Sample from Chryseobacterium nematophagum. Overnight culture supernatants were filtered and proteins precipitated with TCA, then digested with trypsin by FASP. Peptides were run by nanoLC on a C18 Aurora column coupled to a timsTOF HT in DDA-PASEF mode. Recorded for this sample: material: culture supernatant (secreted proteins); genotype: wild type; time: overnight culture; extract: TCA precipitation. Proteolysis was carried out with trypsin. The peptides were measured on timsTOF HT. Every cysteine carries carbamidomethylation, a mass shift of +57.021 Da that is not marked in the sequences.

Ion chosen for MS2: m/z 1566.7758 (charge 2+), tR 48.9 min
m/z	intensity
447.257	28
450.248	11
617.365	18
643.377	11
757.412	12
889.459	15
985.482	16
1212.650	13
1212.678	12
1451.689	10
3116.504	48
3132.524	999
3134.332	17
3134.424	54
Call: VTSEILNNNLISSTTDYSYQSANGLNVSK (0.60)
Measured neutral mass: 3131.537 Da
Assignments: 447.257 y4, 617.365 y6, 643.377 b6, 757.412 b7, 889.459 y9, 985.482 b9, 3132.524 parent